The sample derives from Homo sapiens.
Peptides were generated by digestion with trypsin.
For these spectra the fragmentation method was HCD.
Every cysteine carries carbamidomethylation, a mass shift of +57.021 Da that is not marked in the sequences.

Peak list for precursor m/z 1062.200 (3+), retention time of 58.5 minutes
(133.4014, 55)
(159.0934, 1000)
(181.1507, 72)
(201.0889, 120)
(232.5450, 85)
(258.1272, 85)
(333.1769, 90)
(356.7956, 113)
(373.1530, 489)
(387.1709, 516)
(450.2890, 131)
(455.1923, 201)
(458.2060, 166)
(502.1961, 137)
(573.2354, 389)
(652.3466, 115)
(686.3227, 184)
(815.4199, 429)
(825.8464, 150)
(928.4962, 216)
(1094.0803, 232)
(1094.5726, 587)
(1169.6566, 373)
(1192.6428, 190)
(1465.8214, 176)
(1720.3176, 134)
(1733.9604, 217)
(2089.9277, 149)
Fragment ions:
immonium W 159.0934
b2 201.0889
internal WA 258.1272
internal WAD 373.1530
b3 387.1709
y3 450.2890
internal PQND 455.1923
b4 458.2060
internal EWAD 502.1961
b5 573.2354
y5 652.3466
b6 686.3227
y6 815.4199
y7 928.4962
y19++ 1094.5726
y21++ 1192.6428
y12 1465.8214
y15 1733.9604
Top hit: AEWADIDPVPQNDGPNPVVQ[Deamidated]IIYSDKFR
Confidence in the match: 0.45
Also possible: AEWADIDPVPQN[Deamidated]DGPNPVVQIIYSDKFR, probability 0.20; AEWADIDPVPQNDGPN[Deamidated]PVVQIIYSDKFR, probability 0.15; AEWADIDPVPQ[Deamidated]NDGPNPVVQIIYSDKFR, probability 0.10
Protein: Protein farnesyltransferase/geranylgeranyltransferase type-1 subunit alpha (FNTA, P49354)
Residues: 70-97